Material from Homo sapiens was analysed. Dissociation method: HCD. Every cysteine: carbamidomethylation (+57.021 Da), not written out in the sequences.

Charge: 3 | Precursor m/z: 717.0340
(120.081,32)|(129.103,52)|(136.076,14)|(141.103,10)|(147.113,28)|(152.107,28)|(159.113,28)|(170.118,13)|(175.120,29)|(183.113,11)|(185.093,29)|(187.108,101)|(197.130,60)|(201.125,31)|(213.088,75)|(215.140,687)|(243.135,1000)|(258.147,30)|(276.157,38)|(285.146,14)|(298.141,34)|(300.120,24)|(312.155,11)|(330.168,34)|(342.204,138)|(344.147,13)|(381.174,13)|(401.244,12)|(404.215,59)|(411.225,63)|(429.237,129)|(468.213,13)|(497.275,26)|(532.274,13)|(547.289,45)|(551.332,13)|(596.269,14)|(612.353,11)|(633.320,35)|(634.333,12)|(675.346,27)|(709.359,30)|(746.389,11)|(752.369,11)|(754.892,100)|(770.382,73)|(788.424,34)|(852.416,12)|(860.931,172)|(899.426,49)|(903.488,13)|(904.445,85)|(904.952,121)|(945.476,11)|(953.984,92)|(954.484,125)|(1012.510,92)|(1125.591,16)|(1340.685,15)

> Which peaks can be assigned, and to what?
129.103	y1-H2O
147.113	y1
159.113	internal VS-CO
185.093	internal SP
187.108	internal VS
213.088	internal PD
215.140	a2
243.135	b2
258.147	y2-H2O
276.157	y2
300.120	internal SPD
330.168	y3-NH3
342.204	b3
404.215	y4
411.225	b4-H2O
429.237	b4
468.213	internal PDPAS
497.275	internal PASQI
532.274	y5
596.269	internal PDPASQ
633.320	y6
752.369	y7-H2O
754.892	y14²⁺
770.382	y7
852.416	y16-NH3²⁺
860.931	y16²⁺
899.426	y8
904.445	y17²⁺
904.952	y17²⁺ 13C
945.476	y18-NH3²⁺
953.984	y18²⁺
954.484	y18²⁺ 13C
1012.510	y9
1125.591	y10
1340.685	y12

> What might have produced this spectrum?
  LEVSPDPASQILEHTQGAEK: 99%

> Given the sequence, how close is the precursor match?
+4.8 ppm, based on a calculated m/z of 717.0306.

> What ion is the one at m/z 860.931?
Identity of m/z 860.931: y16²⁺ - the last 16 residues (PDPASQILEHTQGAEK), charge 2+.

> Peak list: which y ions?
y1, y2, y4, y5, y6, y7, y8, y9, y10, y12, y14, y16, y17 and y18.

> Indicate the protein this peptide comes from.
FK506-binding protein-like (FKBPL, Q9UIM3), residues 49 to 68.